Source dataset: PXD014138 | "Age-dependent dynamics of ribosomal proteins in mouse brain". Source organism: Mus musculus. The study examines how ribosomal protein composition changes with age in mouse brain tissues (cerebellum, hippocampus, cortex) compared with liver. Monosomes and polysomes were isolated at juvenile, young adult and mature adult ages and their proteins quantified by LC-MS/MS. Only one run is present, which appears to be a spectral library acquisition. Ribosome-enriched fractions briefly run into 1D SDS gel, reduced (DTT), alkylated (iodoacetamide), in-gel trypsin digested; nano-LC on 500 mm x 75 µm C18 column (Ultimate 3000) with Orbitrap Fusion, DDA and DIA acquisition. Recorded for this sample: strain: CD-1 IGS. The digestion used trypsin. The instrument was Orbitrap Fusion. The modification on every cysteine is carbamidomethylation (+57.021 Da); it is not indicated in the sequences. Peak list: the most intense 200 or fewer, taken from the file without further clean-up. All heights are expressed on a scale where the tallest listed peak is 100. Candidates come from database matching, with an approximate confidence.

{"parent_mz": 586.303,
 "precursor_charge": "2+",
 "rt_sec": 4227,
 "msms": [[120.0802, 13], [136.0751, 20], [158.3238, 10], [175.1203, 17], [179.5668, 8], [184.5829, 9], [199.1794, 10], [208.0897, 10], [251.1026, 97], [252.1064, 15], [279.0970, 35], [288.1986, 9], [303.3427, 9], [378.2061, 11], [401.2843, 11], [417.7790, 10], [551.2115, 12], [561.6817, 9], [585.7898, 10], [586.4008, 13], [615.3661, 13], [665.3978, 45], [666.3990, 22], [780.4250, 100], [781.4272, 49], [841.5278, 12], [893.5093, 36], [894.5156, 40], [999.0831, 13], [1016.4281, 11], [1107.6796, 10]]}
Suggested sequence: DYIDTYLLR (very high, 99%)
Formula: C54H82N12O17; Bond coverage: 5 of 8; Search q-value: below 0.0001; Protein: Cytochrome P450 2B9 (Cyp2b9, P12790); Location: 263-271; Residues the ladder does not order: D1-Y2, T5-Y6
Peak assignments: 175.1203 y1 | 401.2843 y3 | 665.3978 y5 | 780.4250 y6 | 893.5093 y7 | 279.0970 b2 | 251.1026 a2 | 136.0751 imm Y | 252.1064 a2 isotope | 666.3990 y5 isotope | 781.4272 y6 isotope | 894.5156 y7 isotope